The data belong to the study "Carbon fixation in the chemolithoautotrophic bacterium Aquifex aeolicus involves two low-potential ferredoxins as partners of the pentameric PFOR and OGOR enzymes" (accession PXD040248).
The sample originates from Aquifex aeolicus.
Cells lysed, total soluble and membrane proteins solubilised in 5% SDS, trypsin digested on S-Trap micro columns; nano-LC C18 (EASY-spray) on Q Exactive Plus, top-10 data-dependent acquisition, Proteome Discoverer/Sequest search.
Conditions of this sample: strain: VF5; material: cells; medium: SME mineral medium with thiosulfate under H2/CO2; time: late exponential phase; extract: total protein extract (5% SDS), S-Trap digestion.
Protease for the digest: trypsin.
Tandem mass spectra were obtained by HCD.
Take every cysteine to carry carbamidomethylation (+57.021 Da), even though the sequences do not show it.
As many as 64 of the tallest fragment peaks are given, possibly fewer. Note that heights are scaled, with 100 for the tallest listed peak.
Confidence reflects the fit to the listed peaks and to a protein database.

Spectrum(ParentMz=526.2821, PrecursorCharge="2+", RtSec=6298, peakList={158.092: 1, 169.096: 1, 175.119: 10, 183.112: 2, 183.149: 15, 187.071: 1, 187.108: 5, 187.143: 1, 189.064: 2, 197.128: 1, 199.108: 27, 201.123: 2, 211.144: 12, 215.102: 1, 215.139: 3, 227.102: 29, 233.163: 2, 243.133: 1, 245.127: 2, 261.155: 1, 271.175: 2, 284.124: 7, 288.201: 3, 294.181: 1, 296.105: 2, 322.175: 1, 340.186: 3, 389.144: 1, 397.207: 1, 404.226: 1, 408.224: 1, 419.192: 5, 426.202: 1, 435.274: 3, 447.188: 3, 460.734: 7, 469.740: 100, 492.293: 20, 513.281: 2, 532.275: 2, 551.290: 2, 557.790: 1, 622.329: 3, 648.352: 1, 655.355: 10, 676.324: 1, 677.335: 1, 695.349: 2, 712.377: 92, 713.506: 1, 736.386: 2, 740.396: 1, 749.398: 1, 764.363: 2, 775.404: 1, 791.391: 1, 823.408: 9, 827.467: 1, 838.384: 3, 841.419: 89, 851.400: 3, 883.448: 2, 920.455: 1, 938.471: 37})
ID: LPEGYGFLR
Posterior probability: 0.99
Error: -0.2 ppm
Cleavages seen: 8 of 8
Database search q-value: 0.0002
Protein: Transcription termination factor Rho (rho, O67031)
Location: 75-83
Protein's organism: Aquifex aeolicus
Cleavage: one end was not made by the enzyme
Residues the ladder does not order: none
Annotated peaks: 158.09: y1-17, 175.12: y1, 183.15: a2, 187.07: internal EG, 199.11: internal PE-28, 211.14: b2, 227.10: internal PE, 271.18: y2-17, 284.12: internal PEG, 288.20: y2, 322.18: b3-18, 340.19: b3, 397.21: b4, 435.27: y3, 447.19: internal PEGY, 460.73: y8-18(2+), 469.74: y8(2+), 492.29: y4, 655.36: y5, 695.35: y6-17, 712.38: y6, 764.36: b7, 823.41: y7-18, 841.42: y7, 920.46: y8-18, 938.47: y8